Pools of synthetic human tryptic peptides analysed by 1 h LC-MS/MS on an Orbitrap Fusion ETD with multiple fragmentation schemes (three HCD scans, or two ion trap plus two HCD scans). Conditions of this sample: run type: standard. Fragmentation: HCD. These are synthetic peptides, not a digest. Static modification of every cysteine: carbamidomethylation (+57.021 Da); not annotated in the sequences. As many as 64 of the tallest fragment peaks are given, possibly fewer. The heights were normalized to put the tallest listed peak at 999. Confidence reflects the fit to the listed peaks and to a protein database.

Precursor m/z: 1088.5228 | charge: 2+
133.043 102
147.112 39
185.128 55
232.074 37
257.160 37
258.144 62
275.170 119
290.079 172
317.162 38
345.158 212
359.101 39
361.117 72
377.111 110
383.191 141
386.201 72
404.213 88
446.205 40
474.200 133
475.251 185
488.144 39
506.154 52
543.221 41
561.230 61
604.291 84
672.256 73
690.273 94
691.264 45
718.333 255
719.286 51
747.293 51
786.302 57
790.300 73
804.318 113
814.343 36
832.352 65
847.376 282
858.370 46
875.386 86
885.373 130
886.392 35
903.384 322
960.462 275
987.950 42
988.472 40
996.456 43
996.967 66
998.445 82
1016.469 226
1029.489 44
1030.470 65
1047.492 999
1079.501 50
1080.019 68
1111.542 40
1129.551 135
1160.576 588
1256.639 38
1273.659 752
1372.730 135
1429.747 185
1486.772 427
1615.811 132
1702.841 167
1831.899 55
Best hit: LACESEGGVLLSLENEAEQK
Confidence in the match: 0.99
Modifications: only the fixed ones
Monoisotopic mass: 2175.0365 Da
Error: -2.5 ppm
Bonds covered: 18 of 19
Precursor neutral mass: 2175.031 Da
Annotation:
y1 147.112
y2 275.170
y3 404.213
y4 475.251
y5 604.291
y6 718.333
y7 847.376
y8 960.462
y9 1047.492
y10 1160.576
y11 1273.659
y12 1372.730
y13 1429.747
y14 1486.772
y15 1615.811
y16 1702.841
y17 1831.899
y18 2+ 996.456
b2 185.128
b3 345.158
b4 474.200
b5 561.230
b6 690.273
b7 747.293
b8 804.318
b9 903.384
b10 1016.469
b11 1129.551
y2-H2O 257.160
y2-NH3 258.144
y3-H2O 386.201
y9-H2O 1029.489
y9-NH3 1030.470
y11-NH3 1256.639
y18-NH3 2+ 987.950
b5-H2O 543.221
b8-H2O 786.302
b9-H2O 885.373
b11-H2O 1111.542
a3 317.162
a4 446.205
a9 875.386
a10 988.472
int AC 232.074
int CE 290.079
int CES-H2O 359.101
int ACE 361.117
int CES 377.111
int CESE 506.154
immonium C(cam) 133.043
y18 2+ isotope 996.967